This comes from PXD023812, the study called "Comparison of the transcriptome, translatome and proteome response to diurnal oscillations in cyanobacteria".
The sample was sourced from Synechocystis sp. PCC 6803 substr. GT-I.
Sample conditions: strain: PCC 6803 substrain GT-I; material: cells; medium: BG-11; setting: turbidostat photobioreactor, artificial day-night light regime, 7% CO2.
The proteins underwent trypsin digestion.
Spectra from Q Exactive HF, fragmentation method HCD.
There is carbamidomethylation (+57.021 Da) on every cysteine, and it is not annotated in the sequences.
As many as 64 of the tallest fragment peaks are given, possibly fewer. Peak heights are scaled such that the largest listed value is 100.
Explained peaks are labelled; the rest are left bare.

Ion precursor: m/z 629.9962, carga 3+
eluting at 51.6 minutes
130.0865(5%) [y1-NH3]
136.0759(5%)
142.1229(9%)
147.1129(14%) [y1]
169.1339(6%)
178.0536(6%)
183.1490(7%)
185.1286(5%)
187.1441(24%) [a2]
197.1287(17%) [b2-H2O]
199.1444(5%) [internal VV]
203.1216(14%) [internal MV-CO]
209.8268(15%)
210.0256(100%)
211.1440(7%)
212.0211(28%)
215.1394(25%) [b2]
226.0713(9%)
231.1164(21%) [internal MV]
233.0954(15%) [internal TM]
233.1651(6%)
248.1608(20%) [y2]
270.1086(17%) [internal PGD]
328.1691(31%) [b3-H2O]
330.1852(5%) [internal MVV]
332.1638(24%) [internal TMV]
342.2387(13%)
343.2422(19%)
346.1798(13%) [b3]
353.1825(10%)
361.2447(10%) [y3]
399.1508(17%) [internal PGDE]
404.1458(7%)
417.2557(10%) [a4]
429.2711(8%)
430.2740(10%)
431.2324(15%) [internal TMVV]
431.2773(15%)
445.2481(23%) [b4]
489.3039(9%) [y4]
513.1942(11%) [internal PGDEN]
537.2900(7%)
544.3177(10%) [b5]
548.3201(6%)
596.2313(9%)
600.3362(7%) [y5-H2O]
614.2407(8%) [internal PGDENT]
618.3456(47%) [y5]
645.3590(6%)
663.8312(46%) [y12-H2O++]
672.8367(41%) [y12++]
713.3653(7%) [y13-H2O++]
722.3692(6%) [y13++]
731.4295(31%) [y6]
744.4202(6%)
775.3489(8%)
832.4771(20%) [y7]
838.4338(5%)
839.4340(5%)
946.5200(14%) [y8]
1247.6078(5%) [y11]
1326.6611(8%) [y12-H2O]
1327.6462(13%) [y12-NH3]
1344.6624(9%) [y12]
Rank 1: ITMVVPGDENTIEQLTK
ID confidence: almost certain, 99%
Formula: C81H138N20O29S; Calculated monoisotopic mass: 1886.9659 Da; Precursor mass error: +0.4 ppm; Share of listed intensity explained: 65%; From protein: Acetolactate synthase small subunit (ilvH, Q55141); Position in protein: 46-62; Measured neutral mass: 1886.967 Da